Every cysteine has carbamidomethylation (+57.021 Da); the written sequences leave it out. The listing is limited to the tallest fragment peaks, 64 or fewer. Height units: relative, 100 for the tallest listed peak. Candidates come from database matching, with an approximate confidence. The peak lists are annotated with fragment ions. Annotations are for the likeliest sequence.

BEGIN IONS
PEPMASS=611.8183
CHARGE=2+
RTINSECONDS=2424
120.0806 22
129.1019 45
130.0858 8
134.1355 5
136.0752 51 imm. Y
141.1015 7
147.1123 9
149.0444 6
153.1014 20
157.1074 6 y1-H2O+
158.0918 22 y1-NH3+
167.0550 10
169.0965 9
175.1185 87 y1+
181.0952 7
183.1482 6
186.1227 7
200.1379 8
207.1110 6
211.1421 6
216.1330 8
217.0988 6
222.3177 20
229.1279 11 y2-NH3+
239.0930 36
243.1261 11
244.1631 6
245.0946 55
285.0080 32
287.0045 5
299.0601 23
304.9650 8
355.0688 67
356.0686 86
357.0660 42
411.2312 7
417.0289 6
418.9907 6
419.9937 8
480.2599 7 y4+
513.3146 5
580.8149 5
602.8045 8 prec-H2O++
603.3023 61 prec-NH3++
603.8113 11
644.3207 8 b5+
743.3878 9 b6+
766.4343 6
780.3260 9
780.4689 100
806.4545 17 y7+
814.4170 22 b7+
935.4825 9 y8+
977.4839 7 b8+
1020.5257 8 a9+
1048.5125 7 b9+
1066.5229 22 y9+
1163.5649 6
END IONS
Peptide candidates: {"RMENLVAYAR": "99%"}
Elemental formula: C52H87N17O15S
Calculated monoisotopic mass: 1221.6288 Da
Precursor error: -5.5 ppm
Matched intensity: 32%
From protein: Histone acetyltransferase p300 (Ep300, B2RWS6)
Neutral mass: 1221.622 Da
Order not fixed by the main ion series: N4-L5

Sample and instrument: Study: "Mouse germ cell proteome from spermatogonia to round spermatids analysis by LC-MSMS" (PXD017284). The sample comes from Mus musculus. Sample details: material: male germ cells; fraction: fraction 4. Protease for the digest: trypsin. Measured on Q Exactive HF (HCD).